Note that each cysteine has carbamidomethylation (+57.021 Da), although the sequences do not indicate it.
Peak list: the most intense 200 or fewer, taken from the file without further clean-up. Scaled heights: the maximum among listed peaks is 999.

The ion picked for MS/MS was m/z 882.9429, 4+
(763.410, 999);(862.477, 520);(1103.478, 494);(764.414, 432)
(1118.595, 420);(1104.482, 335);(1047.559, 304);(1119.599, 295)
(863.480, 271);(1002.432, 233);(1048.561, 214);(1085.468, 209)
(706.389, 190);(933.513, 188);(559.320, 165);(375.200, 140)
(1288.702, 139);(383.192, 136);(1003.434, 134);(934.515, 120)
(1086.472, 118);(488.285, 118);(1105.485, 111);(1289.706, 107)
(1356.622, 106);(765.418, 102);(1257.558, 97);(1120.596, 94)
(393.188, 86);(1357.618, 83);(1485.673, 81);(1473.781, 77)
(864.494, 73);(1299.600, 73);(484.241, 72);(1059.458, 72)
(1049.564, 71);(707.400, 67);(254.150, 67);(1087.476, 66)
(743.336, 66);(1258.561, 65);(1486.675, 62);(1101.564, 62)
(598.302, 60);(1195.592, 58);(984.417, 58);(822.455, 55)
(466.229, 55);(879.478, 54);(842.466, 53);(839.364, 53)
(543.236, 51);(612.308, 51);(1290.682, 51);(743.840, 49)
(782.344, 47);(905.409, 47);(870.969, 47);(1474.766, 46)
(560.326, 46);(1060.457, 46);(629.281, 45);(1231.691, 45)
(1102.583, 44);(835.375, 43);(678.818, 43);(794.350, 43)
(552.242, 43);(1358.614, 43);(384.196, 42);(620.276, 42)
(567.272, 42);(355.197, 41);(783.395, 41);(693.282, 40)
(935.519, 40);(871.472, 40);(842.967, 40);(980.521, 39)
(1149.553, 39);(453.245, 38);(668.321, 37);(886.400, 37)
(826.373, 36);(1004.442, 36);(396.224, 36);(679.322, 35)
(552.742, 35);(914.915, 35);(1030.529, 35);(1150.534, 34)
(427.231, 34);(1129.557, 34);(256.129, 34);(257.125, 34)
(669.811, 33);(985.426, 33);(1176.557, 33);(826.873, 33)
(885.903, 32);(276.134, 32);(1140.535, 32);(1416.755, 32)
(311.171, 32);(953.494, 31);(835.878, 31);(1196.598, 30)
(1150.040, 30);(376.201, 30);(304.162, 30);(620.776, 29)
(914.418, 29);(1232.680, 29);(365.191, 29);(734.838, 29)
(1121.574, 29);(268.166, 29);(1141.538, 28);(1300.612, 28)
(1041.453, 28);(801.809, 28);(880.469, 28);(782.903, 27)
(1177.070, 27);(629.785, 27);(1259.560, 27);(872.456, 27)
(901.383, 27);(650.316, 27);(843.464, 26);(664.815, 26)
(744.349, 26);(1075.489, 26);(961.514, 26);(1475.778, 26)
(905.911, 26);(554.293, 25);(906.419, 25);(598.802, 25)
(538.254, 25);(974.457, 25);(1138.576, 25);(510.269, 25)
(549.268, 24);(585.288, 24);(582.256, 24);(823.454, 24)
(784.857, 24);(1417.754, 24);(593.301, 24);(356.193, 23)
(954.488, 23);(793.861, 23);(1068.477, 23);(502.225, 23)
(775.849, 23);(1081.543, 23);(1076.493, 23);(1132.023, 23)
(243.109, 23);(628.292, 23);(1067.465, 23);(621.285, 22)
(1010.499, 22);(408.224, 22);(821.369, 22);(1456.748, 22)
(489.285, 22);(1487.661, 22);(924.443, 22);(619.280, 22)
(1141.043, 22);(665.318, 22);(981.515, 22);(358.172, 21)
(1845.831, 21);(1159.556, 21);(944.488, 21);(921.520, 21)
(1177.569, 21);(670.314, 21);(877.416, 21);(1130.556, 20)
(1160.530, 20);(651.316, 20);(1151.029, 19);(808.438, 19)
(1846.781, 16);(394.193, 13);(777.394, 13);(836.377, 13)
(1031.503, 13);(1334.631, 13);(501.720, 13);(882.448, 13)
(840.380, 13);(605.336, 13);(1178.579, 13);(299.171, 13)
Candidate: TPGHPEYGYTPGVETTTGPLGQGIANAVGFAIAER
Conf.: almost certain, 99%
PTMs: none
Error: +2.9 ppm
Matched intensity: 77%
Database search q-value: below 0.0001
Neutral mass: 3527.742 Da
Peak annotations:
243.109 internal-GQG
254.150 internal-PGV
256.129 b3
257.125 internal-ANA
268.166 internal-GPL
276.134 internal-GFA
299.171 internal-LGQ
304.162 y2
355.197 internal-TPGV
356.193 internal-LGQG
358.172 y3-NH3
365.191 a4
375.200 y3
376.201 y3+i
383.192 internal-PGVE
384.196 internal-PGVE+i
393.188 b4
394.193 b4+i
396.224 internal-PLGQ
453.245 internal-PLGQG
484.241 internal-PGVET
488.285 y4
489.285 y4+i
501.720 b9^2
543.236 b10-H2O^2
552.242 b10^2
552.742 b10^2+i
559.320 y5
560.326 y5+i
585.288 internal-PGVETT
619.280 b6
620.276 b12-H2O^2
620.776 b12-H2O^2+i
629.281 b12^2
629.785 b12^2+i
669.811 b13-H2O^2
670.314 b13-H2O^2+i
678.818 b13^2
679.322 b13^2+i
706.389 y6
743.336 b14^2
743.840 b14^2+i
763.410 y7
764.414 y7+i
765.418 y7+2i
782.344 b7
784.857 b15-H2O^2
793.861 b15^2
835.375 b16-H2O^2
835.878 b16-H2O^2+i
836.377 b16-H2O^2+2i
839.364 b8
842.466 y17^2
842.967 y17^2+i
843.464 y17^2+2i
862.477 y8
863.480 y8+i
870.969 y18^2
871.472 y18^2+i
885.903 b17-H2O^2
886.400 b17-H2O^2+i
914.418 b18-H2O^2
914.915 b18-H2O^2+i
933.513 y9
934.515 y9+i
935.519 y9+2i
984.417 b9-H2O
985.426 b9-H2O+i
1002.432 b9
1003.434 b9+i
1004.442 b9+2i
1030.529 y10-NH3
1047.559 y10
1048.561 y10+i
1049.564 y10+2i
1075.489 a10
1076.493 a10+i
1085.468 b10-H2O
1086.472 b10-H2O+i
1087.476 b10-H2O+2i
1101.564 y11-NH3
1103.478 b10
1104.482 b10+i
1105.485 b10+2i
1118.595 y11
1119.599 y11+i
1120.596 y11+2i
1140.535 b23-H2O^2
1141.043 b23-H2O^2+i
1141.538 b23-H2O^2+2i
1231.691 y12
1257.558 b12
1258.561 b12+i
1259.560 b12+2i
1288.702 y13
1289.706 y13+i
1356.622 b13
1357.618 b13+i
1358.614 b13+2i
1416.755 y14
1417.754 y14+i
1456.748 y15-NH3
1473.781 y15
1485.673 b14
1486.675 b14+i
1845.831 b18

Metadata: Proteolysis: trypsin. MS/MS on Q Exactive HF, fragmentation by HCD.